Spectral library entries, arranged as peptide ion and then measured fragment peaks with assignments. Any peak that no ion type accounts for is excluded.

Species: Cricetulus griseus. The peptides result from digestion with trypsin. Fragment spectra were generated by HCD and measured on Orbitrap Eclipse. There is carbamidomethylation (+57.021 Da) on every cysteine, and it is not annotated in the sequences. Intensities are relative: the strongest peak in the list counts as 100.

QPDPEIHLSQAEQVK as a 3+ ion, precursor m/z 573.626
209.091 66 b2-17
213.087 11 PD internal
227.102 15 PE internal
246.180 18 y2
251.149 17 IH internal
323.133 15 b3-18
324.115 15 b3-17
400.189 51 b7-18(2+)
460.248 32 y12(3+)
477.245 15 PEIH internal
503.284 12 y4
520.279 27 y9(2+)
549.230 20 b5-18
567.623 85 parent-18(3+)
567.957 100 parent-17(3+)
576.820 29 y10(2+)
599.798 12 b11-18(2+)
641.339 12 y11(2+)
662.311 40 b6-18
664.314 21 b12-18(2+)
689.868 79 y12(2+)
702.380 19 y6
728.342 15 b13-18(2+)
747.379 16 y13(2+)
789.407 70 y7
799.373 17 b7-18
902.491 49 y8
1039.549 19 y9
Conf.: confident

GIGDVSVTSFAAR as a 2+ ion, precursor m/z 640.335
143.118 63 a2
171.113 19 b2
175.119 8 y1
187.107 9 VS internal
215.102 4 DV internal
325.150 4 b4-18
343.160 14 b4
414.232 14 a5
424.219 5 b5-18
442.231 9 b5
511.249 4 b6-18
551.294 12 y5
631.329 11 parent-18(2+)
652.339 53 y6
751.406 26 y7
838.440 100 y8
937.505 29 y9
1052.535 11 y10
1109.550 46 y11
Conf.: confident

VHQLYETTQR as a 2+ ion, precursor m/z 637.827
175.119 11 y1
209.138 16 a2
237.134 86 b2
266.125 12 HQ internal
365.191 37 b3
478.279 5 b4
505.273 8 y4
510.758 4 y8-18(2+)
579.784 5 y9-17(2+)
588.290 52 y9(2+)
628.816 8 parent-18(2+)
629.306 12 parent-17(2+)
634.312 14 y5
797.375 34 y6
910.460 51 y7
1020.508 10 y8-18
1021.495 19 y8-17
1038.517 100 y8
Conf.: confident

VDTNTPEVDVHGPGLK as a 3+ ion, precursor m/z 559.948
171.113 17 GL internal
187.108 29 a2
199.108 7 TP internal
215.102 40 b2
216.098 26 TN internal
227.101 13 PE internal
304.680 11 y6(2+)
354.213 9 y7(2+)
414.272 12 y4
471.294 22 y5
574.307 100 y11(2+)
608.352 19 y6
615.826 13 y12-18(2+)
624.834 16 y12(2+)
673.345 9 y13-17(2+)
707.420 14 y7
723.864 13 y14-17(2+)
780.886 8 y15-18(2+)
781.381 14 y15-17(2+)
822.444 25 y8
921.512 21 y9
1050.548 15 y10
1147.608 58 y11
Conf.: fairly confident